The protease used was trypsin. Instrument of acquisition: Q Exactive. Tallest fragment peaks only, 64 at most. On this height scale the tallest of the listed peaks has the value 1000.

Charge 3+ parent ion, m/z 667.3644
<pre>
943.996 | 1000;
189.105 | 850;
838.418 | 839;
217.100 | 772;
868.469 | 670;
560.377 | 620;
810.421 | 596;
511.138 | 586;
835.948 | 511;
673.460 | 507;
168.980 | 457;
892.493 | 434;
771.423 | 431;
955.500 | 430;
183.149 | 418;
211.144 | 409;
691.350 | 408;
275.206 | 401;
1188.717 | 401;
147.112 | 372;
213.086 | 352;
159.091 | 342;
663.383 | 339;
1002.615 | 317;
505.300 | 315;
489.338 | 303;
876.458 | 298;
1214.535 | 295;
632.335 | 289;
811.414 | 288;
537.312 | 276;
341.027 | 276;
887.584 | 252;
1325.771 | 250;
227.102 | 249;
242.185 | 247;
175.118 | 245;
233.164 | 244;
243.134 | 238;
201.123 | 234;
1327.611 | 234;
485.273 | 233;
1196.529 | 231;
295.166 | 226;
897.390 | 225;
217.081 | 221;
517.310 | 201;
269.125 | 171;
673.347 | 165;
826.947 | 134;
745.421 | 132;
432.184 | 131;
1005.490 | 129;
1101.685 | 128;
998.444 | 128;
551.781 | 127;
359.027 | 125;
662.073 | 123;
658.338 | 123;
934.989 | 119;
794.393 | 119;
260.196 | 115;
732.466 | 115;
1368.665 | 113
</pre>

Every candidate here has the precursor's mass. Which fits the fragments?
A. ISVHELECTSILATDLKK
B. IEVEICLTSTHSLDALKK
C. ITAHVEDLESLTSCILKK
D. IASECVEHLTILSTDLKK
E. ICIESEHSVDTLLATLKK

Pick E, ICIESEHSVDTLLATLKK. Count of matched b and y ions: 4 for A, 4 for B, 3 for C, 3 for D and 19 for E.

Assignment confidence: high, 99%
Peak annotations: y1 (147.11), y2 (275.21), y4 (489.34), y5 (560.38), y6 (673.46), y8 (887.58), y9 (1002.62), y10 (1101.69), y11 (1188.72), y12 (1325.77), y12²⁺ (663.38), y14²⁺ (771.42), y15²⁺ (835.95), y16²⁺ (892.49), y17²⁺ (944.00), b2 (217.10), b9 (998.44), b11 (1214.54), b12 (1327.61), y15-H2O²⁺ (826.95), y17-H2O²⁺ (934.99), b11-H2O (1196.53), a2 (189.11), ES internal (217.08), LK internal (242.19), IE internal (243.13)